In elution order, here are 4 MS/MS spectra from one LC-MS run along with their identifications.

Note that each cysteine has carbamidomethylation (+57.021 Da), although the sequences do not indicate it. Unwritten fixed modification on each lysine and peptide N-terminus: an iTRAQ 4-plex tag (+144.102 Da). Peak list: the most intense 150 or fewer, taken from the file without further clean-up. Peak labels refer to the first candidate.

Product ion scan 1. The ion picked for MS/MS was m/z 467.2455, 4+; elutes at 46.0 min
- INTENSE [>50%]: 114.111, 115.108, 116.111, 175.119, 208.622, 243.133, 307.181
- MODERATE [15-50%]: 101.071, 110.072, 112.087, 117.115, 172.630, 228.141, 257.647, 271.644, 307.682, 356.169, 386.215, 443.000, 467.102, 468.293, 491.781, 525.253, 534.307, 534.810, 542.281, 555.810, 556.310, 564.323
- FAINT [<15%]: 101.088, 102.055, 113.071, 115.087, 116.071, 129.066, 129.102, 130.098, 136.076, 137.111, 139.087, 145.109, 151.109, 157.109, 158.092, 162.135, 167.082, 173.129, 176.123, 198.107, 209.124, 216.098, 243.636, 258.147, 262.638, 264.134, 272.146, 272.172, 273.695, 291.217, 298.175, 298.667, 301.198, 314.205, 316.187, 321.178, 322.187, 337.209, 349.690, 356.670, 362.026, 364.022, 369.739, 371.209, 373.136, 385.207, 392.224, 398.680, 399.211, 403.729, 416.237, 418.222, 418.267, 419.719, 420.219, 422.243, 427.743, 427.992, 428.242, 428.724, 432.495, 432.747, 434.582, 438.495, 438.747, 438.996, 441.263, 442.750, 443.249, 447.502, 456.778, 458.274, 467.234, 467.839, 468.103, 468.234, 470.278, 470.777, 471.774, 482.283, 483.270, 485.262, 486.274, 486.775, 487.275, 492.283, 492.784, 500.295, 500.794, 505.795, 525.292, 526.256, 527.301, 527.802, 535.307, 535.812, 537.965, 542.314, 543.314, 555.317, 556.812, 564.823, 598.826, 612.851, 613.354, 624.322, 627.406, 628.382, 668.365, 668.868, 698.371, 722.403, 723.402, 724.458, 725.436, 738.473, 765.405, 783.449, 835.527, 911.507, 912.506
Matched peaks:
  175.119 y(1)
  542.314 y(4)
  456.778 y(7)++
  500.295 y(8)++
  564.323 y(10)++
  151.109 b(1)++
  416.237 b(2)
  208.622 b(2)++
  398.680 b(6)++
  157.109 y(1)-H2O
  158.092 y(1)-NH3
  525.292 y(4)-NH3
  491.781 y(8)-NH3++
  527.301 y(9)-NH3++
  555.317 y(10)-H2O++
  555.810 y(10)-NH3++
  399.211 b(2)-NH3
  485.262 b(3)-H3PO4
  243.133 b(3)-H3PO4++
  542.281 b(4)-H3PO4
  271.644 b(4)-H3PO4++
  321.178 b(5)-H3PO4++
  698.371 b(6)-H3PO4
  349.690 b(6)-H3PO4++
  385.207 b(7)-H3PO4++
  428.724 b(8)-H3PO4++
  525.253 b(9)-H2O++
  442.750 prec-H3PO4++++
  216.098 internal-GAS
  458.274 internal-SLTR
  468.293 internal-LTRP
  112.087 imm(R-NH3)
  145.109 intact tag
  114.111 reporter ion
  115.108 reporter ion
  116.111 reporter ion
  117.115 reporter ion
  176.123 y(1) M+1
  209.124 b(2)++ M+1
  243.636 b(3)-H3PO4++ M+1
  272.146 b(4)-H3PO4++ M+1
  492.283 y(8)-NH3++ M+1
  492.784 y(8)-NH3++ M+2
  500.794 y(8)++ M+1
  527.802 y(9)-NH3++ M+1
  556.310 y(10)-NH3++ M+1
  556.812 y(10)-NH3++ M+2
  564.823 y(10)++ M+1
Call: RDS[Phospho]GVGASLTRPNRR, confident
Modified residues: phosphorylation on S3
Share of listed intensity explained: 50%
Backbone bonds with an ion: 8 of 14
Species: Mus musculus

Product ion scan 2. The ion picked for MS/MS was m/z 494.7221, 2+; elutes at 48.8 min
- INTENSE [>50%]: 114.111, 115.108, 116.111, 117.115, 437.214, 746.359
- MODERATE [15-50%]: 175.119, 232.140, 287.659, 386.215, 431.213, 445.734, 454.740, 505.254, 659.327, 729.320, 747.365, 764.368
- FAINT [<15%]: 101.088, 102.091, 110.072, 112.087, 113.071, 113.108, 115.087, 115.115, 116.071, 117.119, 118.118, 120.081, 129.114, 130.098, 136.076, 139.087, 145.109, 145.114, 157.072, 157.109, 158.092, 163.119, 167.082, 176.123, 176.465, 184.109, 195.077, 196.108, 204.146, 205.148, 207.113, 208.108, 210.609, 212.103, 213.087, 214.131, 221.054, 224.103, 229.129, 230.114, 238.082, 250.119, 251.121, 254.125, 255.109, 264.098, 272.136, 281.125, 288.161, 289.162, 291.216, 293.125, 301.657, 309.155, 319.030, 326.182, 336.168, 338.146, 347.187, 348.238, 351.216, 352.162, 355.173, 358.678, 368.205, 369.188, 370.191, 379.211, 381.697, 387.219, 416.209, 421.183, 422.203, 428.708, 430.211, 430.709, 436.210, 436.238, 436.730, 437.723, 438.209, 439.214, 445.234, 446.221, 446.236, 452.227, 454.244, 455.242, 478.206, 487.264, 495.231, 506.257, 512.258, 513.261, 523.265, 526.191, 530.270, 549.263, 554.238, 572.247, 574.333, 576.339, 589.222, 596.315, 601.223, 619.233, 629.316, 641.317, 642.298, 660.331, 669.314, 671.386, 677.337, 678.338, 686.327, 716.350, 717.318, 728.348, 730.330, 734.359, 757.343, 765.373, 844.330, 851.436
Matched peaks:
  175.119 y(1)
  386.215 y(3)
  232.140 b(1)
  379.211 b(2)
  436.238 b(3)
  157.109 y(1)-H2O
  158.092 y(1)-NH3
  272.136 y(2)-NH3
  368.205 y(3)-H2O
  369.188 y(3)-NH3
  512.258 y(5)-H3PO4
  659.327 y(6)-H3PO4
  505.254 b(4)-H3PO4
  716.350 b(6)-H3PO4
  204.146 a(1)
  351.216 a(2)
  445.734 prec-H3PO4++
  112.087 imm(R-NH3)
  120.081 imm(F)
  129.114 imm(R)
  145.109 intact tag
  114.111 reporter ion
  115.108 reporter ion
  115.115 reporter ion
  116.111 reporter ion
  117.115 reporter ion
  117.119 reporter ion
  118.118 reporter ion M+1
  176.123 y(1) M+1
  205.148 a(1) M+1
  370.191 y(3)-NH3 M+1
  387.219 y(3) M+1
  446.236 prec-H3PO4++ M+1
  506.257 b(4)-H3PO4 M+1
  513.261 y(5)-H3PO4 M+1
  660.331 y(6)-H3PO4 M+1
Call: SFGS[Phospho]PNR, confident
Modified residues: phosphorylation on S4
Share of listed intensity explained: 56%
Backbone bonds with an ion: 5 of 6
Species: Mus musculus

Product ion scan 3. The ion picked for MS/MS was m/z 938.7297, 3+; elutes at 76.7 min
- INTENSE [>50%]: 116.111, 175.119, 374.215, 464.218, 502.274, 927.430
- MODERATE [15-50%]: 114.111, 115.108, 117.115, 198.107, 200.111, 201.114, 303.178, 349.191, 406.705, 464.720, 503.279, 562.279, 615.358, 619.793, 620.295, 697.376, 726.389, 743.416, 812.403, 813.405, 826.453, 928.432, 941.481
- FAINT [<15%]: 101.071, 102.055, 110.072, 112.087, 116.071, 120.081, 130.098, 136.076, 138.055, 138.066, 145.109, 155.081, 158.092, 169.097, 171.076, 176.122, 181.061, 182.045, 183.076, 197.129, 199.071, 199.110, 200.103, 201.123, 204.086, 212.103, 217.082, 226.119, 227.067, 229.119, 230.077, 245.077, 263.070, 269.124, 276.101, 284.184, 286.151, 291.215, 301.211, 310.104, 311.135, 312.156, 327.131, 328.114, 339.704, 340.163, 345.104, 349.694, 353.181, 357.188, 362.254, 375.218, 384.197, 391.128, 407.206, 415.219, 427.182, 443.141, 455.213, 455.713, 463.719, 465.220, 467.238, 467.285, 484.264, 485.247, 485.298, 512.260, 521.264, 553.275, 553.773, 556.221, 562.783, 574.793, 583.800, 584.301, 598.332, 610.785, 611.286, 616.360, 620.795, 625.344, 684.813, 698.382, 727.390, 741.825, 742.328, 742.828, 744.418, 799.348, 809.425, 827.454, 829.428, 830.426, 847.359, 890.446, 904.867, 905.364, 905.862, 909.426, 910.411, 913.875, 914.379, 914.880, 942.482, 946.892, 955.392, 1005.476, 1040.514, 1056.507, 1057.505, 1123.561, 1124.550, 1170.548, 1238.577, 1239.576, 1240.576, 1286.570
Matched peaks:
  175.119 y(1)
  303.178 y(2)
  374.215 y(3)
  502.274 y(4)
  615.358 y(5)
  743.416 y(6)
  890.446 y(7)
  1005.476 y(8)
  301.211 b(1)
  485.298 b(3)
  697.376 b(5)
  349.191 b(5)++
  812.403 b(6)
  406.705 b(6)++
  927.430 b(7)
  464.218 b(7)++
  1040.514 b(8)
  158.092 y(1)-NH3
  286.151 y(2)-NH3
  357.188 y(3)-NH3
  484.264 y(4)-H2O
  485.247 y(4)-NH3
  598.332 y(5)-NH3
  726.389 y(6)-NH3
  826.453 y(7)-CH4SO
  941.481 y(8)-CH4SO
  1056.507 y(9)-CH4SO
  1170.548 y(10)-CH4SO
  467.285 b(3)-H2O
  909.426 b(7)-H2O
  910.411 b(7)-NH3
  455.213 b(7)-H2O++
  1123.561 b(9)-H3PO4
  562.279 b(9)-H3PO4++
  1238.577 b(10)-H3PO4
  619.793 b(10)-H3PO4++
  741.825 b(12)-H3PO4++
  913.875 b(15)-H3PO4++
  200.103 internal-QA
  201.123 internal-DL-CO
  217.082 internal-DE-CO
  227.067 internal-DE-H2O
  229.119 internal-DL
  230.077 internal-DN
  245.077 internal-DE
  263.070 internal-DM[Oxidation]
  276.101 internal-M[Oxidation]Q
  328.114 internal-PDD
  345.104 internal-DND
  391.128 internal-DM[Oxidation]Q
  443.141 internal-PDDD
  101.071 imm(Q)
  102.055 imm(E)
  112.087 imm(R-NH3)
  145.109 intact tag
  114.111 reporter ion
  115.108 reporter ion
  116.111 reporter ion
  117.115 reporter ion
  176.122 y(1) M+1
  349.694 b(5)++ M+1
  375.218 y(3) M+1
  407.206 b(6)++ M+1
  455.713 b(7)-H2O++ M+1
  464.720 b(7)++ M+1
  465.220 b(7)++ M+2
  503.279 y(4) M+1
  562.783 b(9)-H3PO4++ M+1
  616.360 y(5) M+1
  620.295 b(10)-H3PO4++ M+1
  620.795 b(10)-H3PO4++ M+2
  698.382 b(5) M+1
  727.390 y(6)-NH3 M+1
  742.328 b(12)-H3PO4++ M+1
  742.828 b(12)-H3PO4++ M+2
  744.418 y(6) M+1
  813.405 b(6) M+1
  827.454 y(7)-CH4SO M+1
  928.432 b(7) M+1
  942.482 y(8)-CH4SO M+1
  1057.505 y(9)-CH4SO M+1
Call: RPSPDDDLT[Phospho]DEDNDDM[Oxidation]QLQAQR, confident
Modified residues: phosphorylation on T9 and oxidation on M16
Share of listed intensity explained: 79%
Backbone bonds with an ion: 14 of 21
Species: Mus musculus

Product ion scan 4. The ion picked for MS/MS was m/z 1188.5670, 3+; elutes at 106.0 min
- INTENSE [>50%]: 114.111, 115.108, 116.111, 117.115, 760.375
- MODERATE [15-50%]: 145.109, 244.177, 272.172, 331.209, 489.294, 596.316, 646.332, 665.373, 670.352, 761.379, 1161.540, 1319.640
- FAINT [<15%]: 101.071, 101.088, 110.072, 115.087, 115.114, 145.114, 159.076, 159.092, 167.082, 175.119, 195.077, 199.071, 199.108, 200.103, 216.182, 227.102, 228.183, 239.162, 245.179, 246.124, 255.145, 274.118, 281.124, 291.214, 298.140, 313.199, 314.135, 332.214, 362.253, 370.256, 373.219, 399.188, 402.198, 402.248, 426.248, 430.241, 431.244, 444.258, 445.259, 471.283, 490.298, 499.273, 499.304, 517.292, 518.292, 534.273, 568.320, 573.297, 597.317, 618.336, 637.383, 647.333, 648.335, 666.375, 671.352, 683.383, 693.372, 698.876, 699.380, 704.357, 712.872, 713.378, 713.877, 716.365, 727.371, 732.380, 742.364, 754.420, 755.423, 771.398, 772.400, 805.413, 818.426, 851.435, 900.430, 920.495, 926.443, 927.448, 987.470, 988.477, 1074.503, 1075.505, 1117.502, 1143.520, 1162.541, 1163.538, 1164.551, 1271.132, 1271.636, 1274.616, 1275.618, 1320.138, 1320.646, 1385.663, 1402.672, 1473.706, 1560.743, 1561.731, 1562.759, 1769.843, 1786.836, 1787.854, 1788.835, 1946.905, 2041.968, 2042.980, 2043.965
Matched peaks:
  175.119 y(1)
  272.172 y(2)
  373.219 y(3)
  444.258 y(4)
  573.297 y(5)
  670.352 y(6)
  771.398 y(7)
  900.430 y(8)
  987.470 y(9)
  1074.503 y(10)
  1161.540 y(11)
  1274.616 y(12)
  1402.672 y(13)
  1473.706 y(14)
  1560.743 y(15)
  1786.836 y(17)
  2041.968 y(20)
  244.177 b(1)
  331.209 b(2)
  517.292 b(3)
  646.332 b(4)
  760.375 b(5)
  255.145 y(2)-NH3
  426.248 y(4)-H2O
  1143.520 y(11)-H2O
  1385.663 y(13)-NH3
  313.199 b(2)-H2O
  499.273 b(3)-H2O
  742.364 b(5)-H2O
  926.443 b(7)-H3PO4
  712.872 b(10)-H3PO4++
  216.182 a(1)
  489.294 a(3)
  618.336 a(4)
  732.380 a(5)
  159.076 internal-SA
  199.108 internal-TP
  200.103 internal-AQ
  227.102 internal-PE
  246.124 internal-SW-CO
  274.118 internal-SW
  298.140 internal-APE
  314.135 internal-PES
  370.256 internal-KP
  399.188 internal-TPEA
  402.248 internal-EK
  683.383 internal-PEKPS
  754.420 internal-PEKPSA
  101.071 imm(Q)
  159.092 imm(W)
  145.109 intact tag
  114.111 reporter ion
  115.108 reporter ion
  115.114 reporter ion
  116.111 reporter ion
  117.115 reporter ion
  245.179 b(1) M+1
  332.214 b(2) M+1
  445.259 y(4) M+1
  490.298 a(3) M+1
  518.292 b(3) M+1
  647.333 b(4) M+1
  648.335 b(4) M+2
  671.352 y(6) M+1
  713.378 b(10)-H3PO4++ M+1
  713.877 b(10)-H3PO4++ M+2
  755.423 internal-PEKPSA M+1
  761.379 b(5) M+1
  772.400 y(7) M+1
  927.448 b(7)-H3PO4 M+1
  988.477 y(9) M+1
  1075.505 y(10) M+1
  1162.541 y(11) M+1
  1163.538 y(11) M+2
  1164.551 y(11) M+3
  1275.618 y(12) M+1
  1787.854 y(17) M+1
Call: VSWENPS[Phospho]PEKPSAPESAQLSSSETPEATPR, confident
Modified residues: phosphorylation on S7
Share of listed intensity explained: 80%
Backbone bonds with an ion: 22 of 29
Species: Mus musculus

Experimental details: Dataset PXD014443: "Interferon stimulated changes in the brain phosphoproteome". Sample origin: Mus musculus. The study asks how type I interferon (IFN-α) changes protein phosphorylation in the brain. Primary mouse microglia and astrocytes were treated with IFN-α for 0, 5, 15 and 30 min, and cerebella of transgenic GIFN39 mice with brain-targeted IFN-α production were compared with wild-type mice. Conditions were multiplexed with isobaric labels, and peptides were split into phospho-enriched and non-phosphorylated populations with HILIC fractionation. Sample conditions: material: primary astrocytes; extract: singly phosphorylated peptides; fraction: 2. Proteins were subjected to digestion with trypsin. Acquired on Q Exactive.